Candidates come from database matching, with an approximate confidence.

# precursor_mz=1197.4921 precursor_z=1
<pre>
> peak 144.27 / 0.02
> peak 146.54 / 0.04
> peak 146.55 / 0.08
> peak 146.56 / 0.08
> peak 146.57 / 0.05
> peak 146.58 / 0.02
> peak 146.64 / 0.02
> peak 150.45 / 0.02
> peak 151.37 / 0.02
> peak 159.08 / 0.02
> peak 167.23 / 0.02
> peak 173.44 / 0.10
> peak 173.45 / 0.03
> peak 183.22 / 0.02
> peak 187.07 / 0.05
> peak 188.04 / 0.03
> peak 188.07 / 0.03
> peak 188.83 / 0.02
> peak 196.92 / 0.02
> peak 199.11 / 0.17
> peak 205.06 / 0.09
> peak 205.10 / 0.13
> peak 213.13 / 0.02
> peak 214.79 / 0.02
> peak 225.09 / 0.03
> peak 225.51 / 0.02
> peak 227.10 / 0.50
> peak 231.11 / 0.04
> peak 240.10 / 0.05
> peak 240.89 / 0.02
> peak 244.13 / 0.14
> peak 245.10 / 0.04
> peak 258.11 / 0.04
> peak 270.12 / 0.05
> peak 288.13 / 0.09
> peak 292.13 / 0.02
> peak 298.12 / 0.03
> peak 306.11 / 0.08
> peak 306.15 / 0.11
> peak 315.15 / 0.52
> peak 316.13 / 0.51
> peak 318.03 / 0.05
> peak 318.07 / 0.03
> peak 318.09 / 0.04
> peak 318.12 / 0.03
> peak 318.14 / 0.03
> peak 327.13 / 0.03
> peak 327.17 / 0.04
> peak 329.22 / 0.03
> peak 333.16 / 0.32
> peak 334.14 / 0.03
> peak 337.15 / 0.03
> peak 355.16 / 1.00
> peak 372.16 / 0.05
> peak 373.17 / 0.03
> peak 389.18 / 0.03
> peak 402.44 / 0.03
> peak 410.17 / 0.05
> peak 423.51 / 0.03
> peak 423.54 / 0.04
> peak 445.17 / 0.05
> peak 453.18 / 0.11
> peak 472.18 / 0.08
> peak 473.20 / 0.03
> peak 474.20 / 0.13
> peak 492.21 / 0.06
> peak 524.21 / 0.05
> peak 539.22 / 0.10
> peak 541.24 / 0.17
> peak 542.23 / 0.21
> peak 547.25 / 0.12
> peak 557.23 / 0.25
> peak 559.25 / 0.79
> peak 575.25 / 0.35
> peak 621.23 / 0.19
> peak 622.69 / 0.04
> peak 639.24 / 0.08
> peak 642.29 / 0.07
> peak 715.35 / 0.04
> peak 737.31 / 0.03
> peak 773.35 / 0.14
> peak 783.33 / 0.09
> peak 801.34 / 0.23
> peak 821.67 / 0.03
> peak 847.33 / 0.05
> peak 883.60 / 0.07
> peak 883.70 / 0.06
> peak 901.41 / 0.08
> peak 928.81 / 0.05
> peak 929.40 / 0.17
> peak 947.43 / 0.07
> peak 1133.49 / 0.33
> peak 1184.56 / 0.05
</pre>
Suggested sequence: GEFTGM[Oxidation]PEQW (prob. 0.99)
Formula: C53H72N12O18S
Error: +3.3 ppm
Intensity explained: 52%
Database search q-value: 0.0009
Observed mass: 1196.485 Da
Identified fragments: a2 159.08, b2 187.07, y1 205.10, internal TGM[Oxidation] 306.11, a3 306.15, y2-H2O 315.15, y2 333.16, b3 334.14, internal PEQ-H2O 337.15, internal PEQ 355.16, internal FTGM[Oxidation] 453.18, b5-H2O 474.20, b5 492.21, y4-H2O 541.24, y4 559.25, b6-CH4SO 575.25, b6-H2O 621.23, b6 639.24, y5-CH4SO 642.29, b8-CH4SO 801.34, b8-H2O 847.33, b9-CH4SO 929.40, y8-CH4SO 947.43, p-CH4SO 1133.49

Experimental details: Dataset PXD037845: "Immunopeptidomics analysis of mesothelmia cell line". Sample species: Homo sapiens. The samples were not digested with a protease. Mass spectrometer used: Orbitrap Fusion.